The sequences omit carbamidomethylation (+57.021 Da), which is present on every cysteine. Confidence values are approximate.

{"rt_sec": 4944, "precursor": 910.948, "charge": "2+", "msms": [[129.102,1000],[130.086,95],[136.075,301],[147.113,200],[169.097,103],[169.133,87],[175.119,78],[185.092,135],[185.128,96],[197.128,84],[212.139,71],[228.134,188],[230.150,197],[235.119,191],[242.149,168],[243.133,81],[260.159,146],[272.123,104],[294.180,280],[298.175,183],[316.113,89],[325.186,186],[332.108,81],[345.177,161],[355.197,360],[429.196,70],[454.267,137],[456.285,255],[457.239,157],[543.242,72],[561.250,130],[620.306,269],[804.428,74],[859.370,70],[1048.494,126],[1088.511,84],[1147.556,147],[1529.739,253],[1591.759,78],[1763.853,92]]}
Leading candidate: TKDTDIVDEAIYYFK - high
Modifications: none
Elemental formula: C84H125N17O28
Monoisotopic mass: 1819.8880 Da
Share of listed intensity explained: 55%
Bond coverage: 11 of 14
Matched peaks: y1-H2O at 129.102, y1-NH3 at 130.086, imm Y at 136.075, y1 at 147.113, b2-H2O at 212.139, b2 at 230.150, y2 at 294.180, int DEA at 316.113, int DTD at 332.108, b3 at 345.177, b4-NH3 at 429.196, y3 at 457.239, b5-H2O at 543.242, b5 at 561.250, y4 at 620.306, y6 at 804.428, y8 at 1048.494, b10 at 1088.511, y9 at 1147.556, y13 at 1591.759

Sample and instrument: Taxonomy: Homo sapiens. Method used for fragmentation: HCD.